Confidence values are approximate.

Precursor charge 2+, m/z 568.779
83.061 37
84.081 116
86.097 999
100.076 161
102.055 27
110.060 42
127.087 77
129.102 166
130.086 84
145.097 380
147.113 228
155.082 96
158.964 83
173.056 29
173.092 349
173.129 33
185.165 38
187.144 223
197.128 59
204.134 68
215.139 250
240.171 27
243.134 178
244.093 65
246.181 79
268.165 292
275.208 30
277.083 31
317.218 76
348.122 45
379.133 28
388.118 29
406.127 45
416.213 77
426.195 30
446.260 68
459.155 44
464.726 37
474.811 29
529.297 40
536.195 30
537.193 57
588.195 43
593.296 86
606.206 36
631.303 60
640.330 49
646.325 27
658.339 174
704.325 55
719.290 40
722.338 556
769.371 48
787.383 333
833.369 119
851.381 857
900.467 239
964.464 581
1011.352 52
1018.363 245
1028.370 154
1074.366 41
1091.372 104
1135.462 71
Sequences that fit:
1. ATLEEM(ox)EAVK (99%)
Mods: oxidation on M6
Formula: C47H81N11O19S
Theoretical neutral mass: 1135.5431 Da
Explained intensity: 78%
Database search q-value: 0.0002
Protein: Potassium-transporting ATPase ATP-binding subunit (kdpB, A0A060HPD2)
Species: Nitrososphaera viennensis
Residues whose order the peaks leave open: A1-T2
Peak assignments:
84.081: immonium K-NH3
86.097: immonium L/I
102.055: immonium E
129.102: y(1)-H2O
130.086: y(1)-NH3
145.097: a(2)
147.113: y(1)
155.082: b(2)-H2O
173.092: b(2)
187.144: int(TL-CO)
197.128: int(TL-H2O)
215.139: int(TL)
243.134: int(LE)
246.181: y(2)
268.165: b(3)-H2O
277.083: int(EM(ox))
317.218: y(3)
348.122: int(M(ox)EA)
388.118: int(EEM(ox)-H2O)
406.127: int(EEM(ox))
426.195: y(7)++
446.260: y(4)
529.297: y(5)-CH4SO
593.296: y(5)
658.339: y(6)-CH4SO
704.325: y(6)-H2O
722.338: y(6)
787.383: y(7)-CH4SO
833.369: y(7)-H2O
851.381: y(7)
900.467: y(8)-CH4SO
964.464: y(8)

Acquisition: Taxon: Nitrososphaera viennensis EN76. The study characterises the membrane protein complexes of the ammonia-oxidizing archaeon Nitrososphaera viennensis to determine the subunit composition of the ammonia monooxygenase (AMO) complex. Membrane proteins from bioreactor-grown cells were separated by blue native PAGE, and gel bands were analysed by proteomics. The main AMO band was further resolved by SDS-Tricine-PAGE, and an AmoC band was digested with trypsin, chymotrypsin or GluC to distinguish AmoC homologs. Experimental condition: strain: EN76; material: membrane fraction; medium: freshwater medium with ammonium chloride and pyruvate; setting: continuous bioreactor culture; extract: n-dodecyl-beta-D-maltoside solubilised membrane proteins, gel bands. The digesting enzyme was trypsin. These spectra were measured on Q Exactive HF. Note that fragments of known charge are reported as if singly charged.